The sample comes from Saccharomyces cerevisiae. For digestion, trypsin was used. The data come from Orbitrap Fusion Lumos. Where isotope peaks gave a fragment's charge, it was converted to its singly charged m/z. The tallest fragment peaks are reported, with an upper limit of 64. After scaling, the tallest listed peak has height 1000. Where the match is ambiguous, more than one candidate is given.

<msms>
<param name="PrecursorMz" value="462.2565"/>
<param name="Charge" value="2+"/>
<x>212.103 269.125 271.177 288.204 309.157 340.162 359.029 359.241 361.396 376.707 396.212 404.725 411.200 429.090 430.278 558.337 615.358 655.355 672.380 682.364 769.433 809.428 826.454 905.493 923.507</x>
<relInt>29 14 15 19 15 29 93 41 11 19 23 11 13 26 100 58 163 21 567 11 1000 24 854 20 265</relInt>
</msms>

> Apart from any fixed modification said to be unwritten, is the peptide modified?
No modification to report.

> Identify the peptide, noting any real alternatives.
PGPGGQAALR
Posterior probability: 0.99

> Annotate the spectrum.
[(212.10, "GPG internal"), (269.13, "GPGG internal"), (271.18, "y2-NH3+"), (288.20, "y2+"), (309.16, "b4+"), (340.16, "PGGQ internal"), (359.24, "y3+"), (376.71, "y8-NH3++"), (411.20, "PGGQA internal"), (430.28, "y4+"), (558.34, "y5+"), (615.36, "y6+"), (655.36, "y7-NH3+"), (672.38, "y7+"), (769.43, "y8+"), (809.43, "y9-NH3+"), (826.45, "y9+"), (923.51, "p+")]

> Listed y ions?
y2, y3, y4, y5, y6, y7, y8 and y9.